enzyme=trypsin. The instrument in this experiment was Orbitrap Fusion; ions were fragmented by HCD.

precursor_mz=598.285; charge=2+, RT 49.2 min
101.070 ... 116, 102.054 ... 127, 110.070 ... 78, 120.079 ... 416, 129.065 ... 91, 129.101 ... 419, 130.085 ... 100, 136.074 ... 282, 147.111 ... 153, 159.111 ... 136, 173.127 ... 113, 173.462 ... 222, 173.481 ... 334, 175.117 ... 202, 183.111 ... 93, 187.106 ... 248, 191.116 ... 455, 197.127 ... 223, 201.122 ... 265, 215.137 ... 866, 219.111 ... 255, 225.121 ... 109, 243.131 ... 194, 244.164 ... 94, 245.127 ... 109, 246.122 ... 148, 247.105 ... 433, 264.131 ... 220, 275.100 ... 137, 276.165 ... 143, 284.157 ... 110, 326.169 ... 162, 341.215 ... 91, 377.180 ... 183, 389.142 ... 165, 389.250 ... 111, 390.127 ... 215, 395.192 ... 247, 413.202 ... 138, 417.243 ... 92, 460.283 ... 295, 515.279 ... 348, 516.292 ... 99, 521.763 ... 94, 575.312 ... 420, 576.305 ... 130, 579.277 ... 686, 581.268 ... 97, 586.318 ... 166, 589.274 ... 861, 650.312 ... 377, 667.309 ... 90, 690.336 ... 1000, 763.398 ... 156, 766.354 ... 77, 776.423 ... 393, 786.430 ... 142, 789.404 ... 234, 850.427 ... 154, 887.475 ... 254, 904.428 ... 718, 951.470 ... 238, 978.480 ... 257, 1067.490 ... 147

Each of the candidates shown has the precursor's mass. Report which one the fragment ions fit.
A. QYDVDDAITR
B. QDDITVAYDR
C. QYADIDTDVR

Answer: A
Matching the b and y ions to the spectrum gives 9 for A, 2 for B and 3 for C.

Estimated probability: 99%
Marked peaks:
m/z 690.336: y6
m/z 589.274: prec-H2O++
m/z 904.428: y8
m/z 575.312: y5
m/z 460.283: y4
m/z 136.074: imm(Y)
m/z 789.404: y7
m/z 264.131: a2
m/z 390.127: b3-NH3
m/z 175.117: y1
m/z 389.142: b3-H2O
m/z 1067.490: y9
m/z 276.165: y2
m/z 275.100: b2-NH3
m/z 101.070: a1
m/z 389.250: y3
Probably co-isolated: EITSLAPSTM(ox)K (2+, m/z 597.31): y1 147.111, b2 243.131, y3 395.192, y5 579.277, y6 650.312, y7 763.398, y8 850.427, y9 951.470